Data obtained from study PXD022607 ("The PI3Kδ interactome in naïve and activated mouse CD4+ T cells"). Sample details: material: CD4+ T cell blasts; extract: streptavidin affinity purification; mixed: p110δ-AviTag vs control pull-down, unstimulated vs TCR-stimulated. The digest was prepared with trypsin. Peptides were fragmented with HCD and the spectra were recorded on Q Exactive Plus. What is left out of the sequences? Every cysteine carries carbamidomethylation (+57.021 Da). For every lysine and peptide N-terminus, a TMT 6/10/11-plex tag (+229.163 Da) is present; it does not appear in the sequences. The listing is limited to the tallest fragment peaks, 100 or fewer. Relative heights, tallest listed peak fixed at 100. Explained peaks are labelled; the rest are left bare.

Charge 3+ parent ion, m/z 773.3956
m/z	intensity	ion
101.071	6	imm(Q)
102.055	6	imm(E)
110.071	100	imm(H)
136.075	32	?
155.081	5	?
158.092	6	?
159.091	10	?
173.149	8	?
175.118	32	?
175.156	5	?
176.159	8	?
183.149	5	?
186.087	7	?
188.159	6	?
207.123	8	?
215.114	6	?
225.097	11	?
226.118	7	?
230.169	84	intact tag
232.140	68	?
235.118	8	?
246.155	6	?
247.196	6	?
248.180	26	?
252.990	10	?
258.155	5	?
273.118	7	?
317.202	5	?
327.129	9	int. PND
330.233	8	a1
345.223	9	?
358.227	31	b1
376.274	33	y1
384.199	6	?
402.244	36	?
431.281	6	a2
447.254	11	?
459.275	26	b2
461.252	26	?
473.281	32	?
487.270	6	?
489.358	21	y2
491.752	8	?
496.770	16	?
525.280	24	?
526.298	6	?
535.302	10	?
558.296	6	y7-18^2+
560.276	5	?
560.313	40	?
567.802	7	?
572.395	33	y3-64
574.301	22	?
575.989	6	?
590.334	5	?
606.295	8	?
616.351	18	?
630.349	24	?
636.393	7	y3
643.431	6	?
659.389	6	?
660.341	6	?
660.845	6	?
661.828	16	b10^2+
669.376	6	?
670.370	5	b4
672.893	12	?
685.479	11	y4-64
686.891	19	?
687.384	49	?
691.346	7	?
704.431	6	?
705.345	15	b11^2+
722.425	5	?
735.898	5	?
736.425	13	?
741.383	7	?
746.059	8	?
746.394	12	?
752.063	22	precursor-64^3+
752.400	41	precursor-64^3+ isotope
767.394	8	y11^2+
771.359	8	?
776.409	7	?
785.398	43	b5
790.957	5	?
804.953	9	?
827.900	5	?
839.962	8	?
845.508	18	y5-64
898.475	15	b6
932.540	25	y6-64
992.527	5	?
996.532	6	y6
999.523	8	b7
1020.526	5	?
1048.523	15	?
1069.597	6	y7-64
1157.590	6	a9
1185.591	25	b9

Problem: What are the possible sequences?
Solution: QTPNDLTGEHSCIM(ox)LK [very strong, 99%]

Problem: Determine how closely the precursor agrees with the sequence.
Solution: A theoretical m/z of 773.4010 puts the error at -7.0 ppm.

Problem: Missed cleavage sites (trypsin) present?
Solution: None were missed.

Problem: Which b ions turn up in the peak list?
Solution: b1, b2, b4, b5, b6, b7, b9, b10 and b11.

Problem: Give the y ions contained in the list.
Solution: y1, y2, y3, y6 and y11.